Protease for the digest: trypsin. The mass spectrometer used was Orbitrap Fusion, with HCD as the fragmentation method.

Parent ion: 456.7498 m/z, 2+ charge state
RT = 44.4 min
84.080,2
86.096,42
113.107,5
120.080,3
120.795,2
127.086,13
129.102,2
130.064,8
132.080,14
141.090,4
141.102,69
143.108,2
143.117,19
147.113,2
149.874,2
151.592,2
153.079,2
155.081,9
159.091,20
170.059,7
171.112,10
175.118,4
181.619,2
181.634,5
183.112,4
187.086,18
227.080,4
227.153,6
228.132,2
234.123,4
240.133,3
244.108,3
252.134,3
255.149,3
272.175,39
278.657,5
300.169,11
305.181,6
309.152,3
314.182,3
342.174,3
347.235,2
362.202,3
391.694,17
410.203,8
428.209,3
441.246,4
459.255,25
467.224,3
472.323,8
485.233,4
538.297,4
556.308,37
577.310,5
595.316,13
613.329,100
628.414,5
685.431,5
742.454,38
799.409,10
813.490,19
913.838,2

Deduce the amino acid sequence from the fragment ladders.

The precursor ion (m/z 456.7498, charge 2+) has a neutral mass of 911.485 Da.

Stepping through the y ions from the C-terminus, beginning from water plus a proton (19.018):
y1 147.113: +128.095 = K
y3 305.181: +158.068 = tentatively A + S, or G + T, order unknown
y4 362.202: +57.021 = G
y5 459.255: +97.053 = P
y6 556.308: +97.053 = P
y7 613.329: +57.021 = G
y8 799.409: +186.080 = W
End of the y ladder to MH+: 113.08 = L/I

These singly charged ions give only part of the sequence: LWGPPG{158.068}K. Leu and Ile weigh the same, so both are written L.

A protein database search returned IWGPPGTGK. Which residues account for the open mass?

TG weighs 158.069, for the gap of 158.068.
The whole peptide comes to 911.487 Da, against 911.485 measured.

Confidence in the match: firm
Explained peaks:
84.080  Imm-K-NH3
86.096  Imm-L/I
127.086  internal GP-CO
129.102  y1-H2O
147.113  y1
155.081  internal GP
159.091  Imm-W
244.108  internal WG
252.134  internal GPP
272.175  a2
278.657  y6²⁺
300.169  b2
305.181  y3
309.152  internal GPPG
362.202  y4
391.694  y8-NH3²⁺
410.203  internal PPGTG
441.246  y5-H2O
459.255  y5
538.297  y6-H2O
556.308  y6
595.316  y7-H2O
613.329  y7
799.409  y8